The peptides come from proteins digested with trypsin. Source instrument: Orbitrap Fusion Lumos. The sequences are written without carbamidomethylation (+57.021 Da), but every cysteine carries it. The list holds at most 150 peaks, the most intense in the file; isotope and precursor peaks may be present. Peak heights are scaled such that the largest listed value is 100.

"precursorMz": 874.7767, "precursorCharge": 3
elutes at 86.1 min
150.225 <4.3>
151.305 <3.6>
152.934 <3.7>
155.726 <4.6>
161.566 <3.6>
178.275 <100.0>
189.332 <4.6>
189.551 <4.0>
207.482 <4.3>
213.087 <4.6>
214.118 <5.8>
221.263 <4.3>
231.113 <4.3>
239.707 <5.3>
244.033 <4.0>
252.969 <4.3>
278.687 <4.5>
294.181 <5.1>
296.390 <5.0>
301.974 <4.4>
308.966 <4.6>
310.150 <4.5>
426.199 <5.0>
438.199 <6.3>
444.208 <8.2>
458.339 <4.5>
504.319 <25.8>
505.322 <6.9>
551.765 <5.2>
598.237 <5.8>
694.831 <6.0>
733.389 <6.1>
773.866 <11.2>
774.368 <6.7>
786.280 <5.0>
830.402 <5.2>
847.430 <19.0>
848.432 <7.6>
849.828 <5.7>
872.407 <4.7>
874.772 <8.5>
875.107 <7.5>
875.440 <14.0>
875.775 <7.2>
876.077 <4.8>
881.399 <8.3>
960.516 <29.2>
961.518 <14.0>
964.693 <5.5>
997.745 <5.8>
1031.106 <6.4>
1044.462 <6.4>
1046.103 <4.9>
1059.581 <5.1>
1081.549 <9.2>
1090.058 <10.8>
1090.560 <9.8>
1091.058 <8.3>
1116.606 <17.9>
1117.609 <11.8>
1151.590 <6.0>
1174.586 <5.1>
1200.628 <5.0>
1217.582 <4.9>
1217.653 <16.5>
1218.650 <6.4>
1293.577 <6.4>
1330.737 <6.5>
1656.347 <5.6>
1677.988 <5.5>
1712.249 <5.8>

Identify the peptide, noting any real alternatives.
ETVNPPNEYFTLTGVLNNDPIFK [high, 99%]

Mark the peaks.
y2	294.181
y4	504.319
y6	733.389
y7	847.430
y8	960.516
y9	1059.581
y10	1116.606
y11	1217.653
y12	1330.737
y19++	1090.058
b4	444.208
b8	881.399
b9	1044.462
y7-NH3	830.402
y11-NH3	1200.628
y19-NH3++	1081.549
b2-H2O	213.087
b4-H2O	426.199
precursor+++	874.772
internal PPNE	438.199
y4 iso1	505.322
y7 iso1	848.432
precursor+++ iso1	875.107
precursor+++ iso2	875.440
precursor+++ iso3	875.775
y8 iso1	961.518
y19++ iso1	1090.560
y19++ iso2	1091.058
y10 iso1	1117.609
y11 iso1	1218.650